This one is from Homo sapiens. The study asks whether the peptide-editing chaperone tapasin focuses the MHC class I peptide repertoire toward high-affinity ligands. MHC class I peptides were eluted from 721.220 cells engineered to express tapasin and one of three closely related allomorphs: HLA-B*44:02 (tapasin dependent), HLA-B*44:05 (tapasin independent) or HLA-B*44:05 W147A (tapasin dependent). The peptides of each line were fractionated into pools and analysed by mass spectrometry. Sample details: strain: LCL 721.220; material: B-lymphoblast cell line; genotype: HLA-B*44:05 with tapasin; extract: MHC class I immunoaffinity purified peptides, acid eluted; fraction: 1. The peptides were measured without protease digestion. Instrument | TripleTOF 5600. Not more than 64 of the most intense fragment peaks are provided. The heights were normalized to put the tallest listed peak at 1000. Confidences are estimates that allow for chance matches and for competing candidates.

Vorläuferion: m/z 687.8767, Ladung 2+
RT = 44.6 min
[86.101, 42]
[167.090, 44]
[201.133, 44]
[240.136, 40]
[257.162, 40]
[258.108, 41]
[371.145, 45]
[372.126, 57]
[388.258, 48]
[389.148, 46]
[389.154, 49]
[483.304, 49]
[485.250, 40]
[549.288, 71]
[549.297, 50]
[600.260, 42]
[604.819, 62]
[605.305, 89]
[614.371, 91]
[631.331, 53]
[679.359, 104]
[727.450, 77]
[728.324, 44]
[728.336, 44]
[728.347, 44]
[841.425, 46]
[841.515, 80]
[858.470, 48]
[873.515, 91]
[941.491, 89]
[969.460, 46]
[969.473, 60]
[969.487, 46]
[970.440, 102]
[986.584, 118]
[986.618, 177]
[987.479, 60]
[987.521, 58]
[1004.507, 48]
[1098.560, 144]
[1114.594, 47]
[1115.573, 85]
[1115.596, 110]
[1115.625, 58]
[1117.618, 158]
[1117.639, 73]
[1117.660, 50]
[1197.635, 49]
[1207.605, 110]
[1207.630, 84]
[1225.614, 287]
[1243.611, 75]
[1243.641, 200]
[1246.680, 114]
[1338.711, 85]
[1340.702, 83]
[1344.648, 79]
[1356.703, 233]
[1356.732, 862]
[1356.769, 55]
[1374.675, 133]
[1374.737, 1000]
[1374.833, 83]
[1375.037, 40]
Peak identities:
388.258  y3 +KQL
873.515  y7
1117.639  y9 +ML
1246.680  y10 +E
258.108  b2 +QE
389.148  b3 +M
987.479  b8
1115.596  b9 +K
1243.641  b10 +Q
372.126  b3-17
728.336  b6-17
841.425  b7-17
969.487  b8-18
485.250  b8-18^2
1098.560  b9-17
549.288  b9-18^2
679.359  precursor-17^2
1374.737  precursor
Peptide candidates: {"QEMLSRIEKQL": "99%"}
PTMs: none; Theoretical neutral mass: 1373.7337 Da; Precursor mass error: +3.8 ppm; Bonds covered: 7 of 10; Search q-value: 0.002; Protein: DNA replication licensing factor MCM5 (MCM5, P33992); Residues: 669-679; Protein's organism: Homo sapiens